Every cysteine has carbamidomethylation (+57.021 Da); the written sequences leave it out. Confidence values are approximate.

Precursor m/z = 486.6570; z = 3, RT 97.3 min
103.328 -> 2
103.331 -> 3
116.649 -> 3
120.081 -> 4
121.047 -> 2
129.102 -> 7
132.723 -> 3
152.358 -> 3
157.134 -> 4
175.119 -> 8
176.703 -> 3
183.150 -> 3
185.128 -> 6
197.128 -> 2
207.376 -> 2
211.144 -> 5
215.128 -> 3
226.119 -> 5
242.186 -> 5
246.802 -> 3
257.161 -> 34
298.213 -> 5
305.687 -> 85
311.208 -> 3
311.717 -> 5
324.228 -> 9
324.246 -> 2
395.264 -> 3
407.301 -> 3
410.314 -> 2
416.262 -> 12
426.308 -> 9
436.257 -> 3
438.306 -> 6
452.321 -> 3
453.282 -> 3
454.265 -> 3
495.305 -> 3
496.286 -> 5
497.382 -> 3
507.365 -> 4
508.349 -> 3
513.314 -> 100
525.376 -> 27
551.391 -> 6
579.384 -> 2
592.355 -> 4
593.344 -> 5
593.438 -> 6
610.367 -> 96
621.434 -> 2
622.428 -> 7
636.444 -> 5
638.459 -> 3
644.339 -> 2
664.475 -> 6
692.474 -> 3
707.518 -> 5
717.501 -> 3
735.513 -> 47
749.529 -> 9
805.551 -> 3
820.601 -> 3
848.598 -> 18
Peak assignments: [(157.134, "a2"), (175.119, "y1"), (183.150, "internal-PL-CO"), (185.128, "b2"), (197.128, "internal-VP"), (211.144, "internal-PL"), (226.119, "internal-PGA"), (242.186, "internal-LK"), (257.161, "y5++"), (298.213, "b3"), (305.687, "y6++"), (311.717, "b6++"), (324.228, "internal-PLI"), (416.262, "y4"), (426.308, "b4"), (436.257, "internal-PPGAL"), (438.306, "internal-LKVP"), (496.286, "y5-NH3"), (497.382, "a5"), (507.365, "b5-H2O"), (508.349, "b5-NH3"), (513.314, "y5"), (525.376, "b5"), (593.344, "y6-NH3"), (610.367, "y6"), (622.428, "b6"), (707.518, "a7"), (717.501, "b7-H2O"), (735.513, "b7"), (820.601, "a8"), (848.598, "b8")]
Proposed peptide: ALLKVPLIPPGALR - 0.99
Modifications: none; Molecular formula: C70H124N18O15; Intensity explained: 83%; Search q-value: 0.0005; Taxon: Stylophora pistillata

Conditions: The specimen is from Stylophora pistillata. The study maps spatial protein–protein interactions among the organic matrix proteins embedded in the skeleton of the stony coral Stylophora pistillata. Cleaned, powdered skeleton was chemically cross-linked with BS3, then decalcified in EDTA, giving EDTA-soluble and EDTA-insoluble protein fractions. Cross-linked peptides were identified by tandem mass spectrometry to build interaction networks. Conditions of this sample: material: skeleton (cleaned skeletal powder); treatment: BS3 cross-linking; extract: EDTA-soluble skeletal organic matrix. Enzyme used for proteolysis: trypsin. Recorded on Q Exactive HF.